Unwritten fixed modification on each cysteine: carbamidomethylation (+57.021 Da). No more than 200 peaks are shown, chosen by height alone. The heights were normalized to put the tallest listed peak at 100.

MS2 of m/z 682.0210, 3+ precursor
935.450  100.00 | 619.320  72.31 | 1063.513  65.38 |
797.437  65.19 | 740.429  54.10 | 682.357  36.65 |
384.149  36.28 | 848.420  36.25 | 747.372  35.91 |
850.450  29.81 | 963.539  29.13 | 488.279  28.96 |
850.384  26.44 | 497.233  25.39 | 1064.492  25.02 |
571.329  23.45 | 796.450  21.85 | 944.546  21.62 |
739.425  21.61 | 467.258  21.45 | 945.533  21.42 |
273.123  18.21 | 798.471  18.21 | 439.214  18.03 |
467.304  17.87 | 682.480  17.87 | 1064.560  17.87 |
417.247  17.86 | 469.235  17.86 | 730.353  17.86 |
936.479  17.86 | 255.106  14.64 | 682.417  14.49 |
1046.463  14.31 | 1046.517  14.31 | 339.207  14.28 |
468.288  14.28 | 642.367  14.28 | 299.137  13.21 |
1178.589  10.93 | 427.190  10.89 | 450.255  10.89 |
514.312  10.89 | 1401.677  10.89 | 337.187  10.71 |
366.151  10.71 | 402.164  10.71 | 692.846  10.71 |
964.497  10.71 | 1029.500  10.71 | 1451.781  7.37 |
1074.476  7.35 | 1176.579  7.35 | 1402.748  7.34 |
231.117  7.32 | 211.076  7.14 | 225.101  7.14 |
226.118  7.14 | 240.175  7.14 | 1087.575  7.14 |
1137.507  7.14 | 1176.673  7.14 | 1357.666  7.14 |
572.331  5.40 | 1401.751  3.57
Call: EGSQLKPQIQSTQMAIER (confidence 0.90)
Modified residues: none
Molecular formula: C85H146N26O30S
Precursor error: -0.4 ppm
Intensity explained: 44%
Cleavages seen: 9 of 17
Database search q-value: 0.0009
Residues whose order the peaks leave open: E1-Q4, L5-Q8, I16-R18
Fragment assignments:
- internal PQ, 226.118
- b4-H2O, 384.149
- b4, 402.164
- y3, 417.247
- internal PQIQ, 467.258
- y4, 488.279
- b5-H2O, 497.233
- y5, 619.320
- y12-NH3++, 692.846
- y6-NH3, 730.353
- y6, 747.372
- y7, 848.420
- b8-H2O, 850.450
- y8, 935.450
- b9-H2O, 963.539
- b9-NH3, 964.497
- y9, 1063.513
- y10, 1176.579
- b11-H2O, 1178.589

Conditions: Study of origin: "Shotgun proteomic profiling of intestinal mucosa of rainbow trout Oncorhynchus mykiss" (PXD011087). The biological material was derived from Oncorhynchus mykiss. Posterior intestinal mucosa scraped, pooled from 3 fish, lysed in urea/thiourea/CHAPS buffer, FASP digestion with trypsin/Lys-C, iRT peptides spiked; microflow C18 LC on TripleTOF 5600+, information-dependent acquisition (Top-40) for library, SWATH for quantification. Digestion: trypsin. MS instrument: TripleTOF 5600.